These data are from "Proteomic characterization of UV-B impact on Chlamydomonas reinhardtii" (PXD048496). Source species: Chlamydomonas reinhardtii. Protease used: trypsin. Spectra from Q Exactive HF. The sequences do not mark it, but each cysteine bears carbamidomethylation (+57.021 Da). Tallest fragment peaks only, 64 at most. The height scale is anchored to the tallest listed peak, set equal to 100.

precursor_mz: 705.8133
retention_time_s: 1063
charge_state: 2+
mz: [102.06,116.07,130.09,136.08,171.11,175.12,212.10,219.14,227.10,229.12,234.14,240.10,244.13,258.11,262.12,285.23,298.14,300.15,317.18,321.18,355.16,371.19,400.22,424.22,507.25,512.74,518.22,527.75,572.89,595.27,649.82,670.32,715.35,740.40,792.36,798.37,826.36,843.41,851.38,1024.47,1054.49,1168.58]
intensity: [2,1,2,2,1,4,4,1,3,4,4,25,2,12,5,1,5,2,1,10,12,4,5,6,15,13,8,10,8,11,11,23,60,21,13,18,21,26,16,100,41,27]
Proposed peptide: EQEPEQYWSSK [0.99]
PTMs: none; Chemical formula: C62H87N15O23; Theoretical neutral mass: 1409.6099 Da; Intensity explained: 44%; Bonds covered: 7 of 10; Precursor neutral mass: 1409.612 Da; Order taken from the database: E1-Q2, P4-E5, S10-K11
Fragment ions:
* 102.06 = a1
* 130.09 = y1-NH3
* 136.08 = imm(Y)
* 234.14 = y2
* 240.10 = b2-H2O
* 258.11 = b2
* 321.18 = y3
* 355.16 = QEP internal
* 507.25 = y4
* 512.74 = y8++
* 518.22 = PEQY internal
* 670.32 = y5
* 798.37 = y6
* 1024.47 = y8